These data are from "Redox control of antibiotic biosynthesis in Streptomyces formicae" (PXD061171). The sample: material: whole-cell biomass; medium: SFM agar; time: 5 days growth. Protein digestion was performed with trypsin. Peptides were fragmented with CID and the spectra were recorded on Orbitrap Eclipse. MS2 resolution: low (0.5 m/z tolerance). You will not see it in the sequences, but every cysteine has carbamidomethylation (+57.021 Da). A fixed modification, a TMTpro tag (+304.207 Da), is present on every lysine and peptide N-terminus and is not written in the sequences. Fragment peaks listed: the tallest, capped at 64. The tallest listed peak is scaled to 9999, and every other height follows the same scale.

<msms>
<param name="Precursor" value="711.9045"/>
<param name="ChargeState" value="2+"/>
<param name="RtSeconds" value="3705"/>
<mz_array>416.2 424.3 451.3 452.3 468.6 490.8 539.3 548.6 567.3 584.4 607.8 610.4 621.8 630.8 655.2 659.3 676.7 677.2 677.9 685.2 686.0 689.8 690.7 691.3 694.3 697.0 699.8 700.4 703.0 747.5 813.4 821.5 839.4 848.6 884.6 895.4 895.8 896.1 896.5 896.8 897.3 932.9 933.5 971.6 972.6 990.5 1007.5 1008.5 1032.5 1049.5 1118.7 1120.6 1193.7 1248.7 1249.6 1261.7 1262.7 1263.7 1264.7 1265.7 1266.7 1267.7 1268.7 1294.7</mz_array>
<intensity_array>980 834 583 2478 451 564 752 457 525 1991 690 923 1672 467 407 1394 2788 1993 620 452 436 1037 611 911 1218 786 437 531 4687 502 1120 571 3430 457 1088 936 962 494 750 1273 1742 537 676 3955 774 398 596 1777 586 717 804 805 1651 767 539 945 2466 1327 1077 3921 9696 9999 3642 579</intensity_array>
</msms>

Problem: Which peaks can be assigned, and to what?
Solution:
* 584.4 = y6
* 813.4 = y8
* 884.6 = y9
* 971.6 = y10
* 452.3 = b1
* 539.3 = b2
* 610.4 = b3
* 839.4 = b5
* 1049.5 = b7
* 1120.6 = b8
* 1248.7 = b10
* 567.3 = y6-17
* 821.5 = b5-18
* 1032.5 = b7-17
* 424.3 = a1
* 703.0 = precursor-18^2
* 972.6 = y10 iso1
* 1249.6 = b10 iso1

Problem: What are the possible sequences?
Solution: FSATQPLAGAR (confident, 99%)

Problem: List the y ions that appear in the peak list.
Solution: y6, y8, y9 and y10.

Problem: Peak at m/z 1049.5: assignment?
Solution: The peak at m/z 1049.5 is the ion b7, which here means the first 7 residues (FSATQPL), charge 1+.

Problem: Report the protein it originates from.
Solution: Adenosylhomocysteinase (ahcY, A0A291Q9P7), residues 41 to 51.